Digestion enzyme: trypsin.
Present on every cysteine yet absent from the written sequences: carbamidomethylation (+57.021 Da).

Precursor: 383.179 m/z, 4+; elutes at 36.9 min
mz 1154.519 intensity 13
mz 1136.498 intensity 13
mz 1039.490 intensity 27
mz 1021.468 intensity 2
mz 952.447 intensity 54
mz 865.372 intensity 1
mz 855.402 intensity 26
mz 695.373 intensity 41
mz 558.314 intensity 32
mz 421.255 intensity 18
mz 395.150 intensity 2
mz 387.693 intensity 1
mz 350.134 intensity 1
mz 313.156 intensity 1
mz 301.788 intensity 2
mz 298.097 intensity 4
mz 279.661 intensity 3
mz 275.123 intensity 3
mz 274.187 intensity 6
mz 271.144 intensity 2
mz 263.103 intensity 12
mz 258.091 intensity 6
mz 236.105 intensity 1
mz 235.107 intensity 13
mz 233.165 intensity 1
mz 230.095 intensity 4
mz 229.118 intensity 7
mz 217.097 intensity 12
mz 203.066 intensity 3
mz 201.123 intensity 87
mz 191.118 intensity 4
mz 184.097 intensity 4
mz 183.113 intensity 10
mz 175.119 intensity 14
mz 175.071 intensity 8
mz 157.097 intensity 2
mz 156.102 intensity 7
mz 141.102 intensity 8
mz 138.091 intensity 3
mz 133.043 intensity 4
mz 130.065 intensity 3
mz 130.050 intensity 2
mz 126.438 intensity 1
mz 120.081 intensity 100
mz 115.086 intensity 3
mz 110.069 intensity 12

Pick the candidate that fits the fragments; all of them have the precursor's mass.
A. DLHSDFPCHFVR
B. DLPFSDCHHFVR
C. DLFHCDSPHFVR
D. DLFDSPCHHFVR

DLFDSPCHHFVR, option D. b and y ions with a match: 6 for A, 8 for B, 7 for C and 11 for D.

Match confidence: very strong, 99%
Peaks accounted for: immonium H at 110.069 | immonium F at 120.081 | immonium C(cam) at 133.043 | DS-CO internal at 175.071 | y1 at 175.119 | a2 at 201.123 | DS internal at 203.066 | b2 at 229.118 | PC-CO internal at 230.095 | FD-CO internal at 235.107 | PC internal at 258.091 | FD internal at 263.103 | y2 at 274.187 | HH internal at 275.123 | y4++ at 279.661 | CH internal at 298.097 | FDS internal at 350.134 | PCH internal at 395.150 | y3 at 421.255 | y4 at 558.314 | y5 at 695.373 | y6 at 855.402 | y7 at 952.447 | y8-H2O at 1021.468 | y8 at 1039.490 | y9-H2O at 1136.498 | y9 at 1154.519